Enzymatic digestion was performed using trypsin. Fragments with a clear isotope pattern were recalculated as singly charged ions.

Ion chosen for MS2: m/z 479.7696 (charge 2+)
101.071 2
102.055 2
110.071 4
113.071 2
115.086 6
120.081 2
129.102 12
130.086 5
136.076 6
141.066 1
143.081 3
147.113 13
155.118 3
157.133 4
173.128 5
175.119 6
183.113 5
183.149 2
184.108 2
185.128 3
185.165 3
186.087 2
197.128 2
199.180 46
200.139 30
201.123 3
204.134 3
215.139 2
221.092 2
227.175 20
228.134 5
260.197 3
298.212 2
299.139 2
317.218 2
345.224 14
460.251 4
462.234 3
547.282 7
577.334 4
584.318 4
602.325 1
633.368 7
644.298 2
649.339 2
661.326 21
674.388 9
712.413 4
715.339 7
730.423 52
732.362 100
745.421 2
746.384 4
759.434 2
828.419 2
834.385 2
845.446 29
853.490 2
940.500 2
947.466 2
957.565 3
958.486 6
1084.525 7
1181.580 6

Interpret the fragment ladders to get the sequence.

Precursor (2+) at m/z 479.7696: neutral mass 957.525 Da.

Starting from water plus a proton (19.018), the y series reads from the C-terminus:
y1 175.119: +156.101 = R
y3 345.224: +170.105 = a gap that fits A + V, or G + L/I (order open)
y4 460.251: +115.027 = D
y5 547.282: +87.031 = S
y6 661.326: +114.044 = N
y7 732.362: +71.036 = A
y8 845.446: +113.084 = L/I
Remainder from the last y ion to MH+: 113.09 = L/I

b series, N-terminal residue first, counted from a proton (1.007):
b2 227.175: +226.168 = possibly L/I + L/I
b3 298.212: +71.037 = A

Together the steps give LLANSD<gap 170.105>R, with each open stretch written as its mass. Mass does not tell L from I, so L stands for either.

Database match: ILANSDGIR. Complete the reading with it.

- GI: calculated 170.106, observed 170.105
Calculated mass 957.524 Da; observed 957.525 Da.

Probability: 0.99
Identified fragments: 157.133 (int. LA-28), 175.119 (y1), 185.128 (int. LA), 186.087 (int. AN), 199.180 (a2), 227.175 (b2), 298.212 (b3), 345.224 (y3), 460.251 (y4), 547.282 (y5), 644.298 (y6-17), 661.326 (y6), 715.339 (y7-17), 732.362 (y7), 828.419 (y8-17), 845.446 (y8)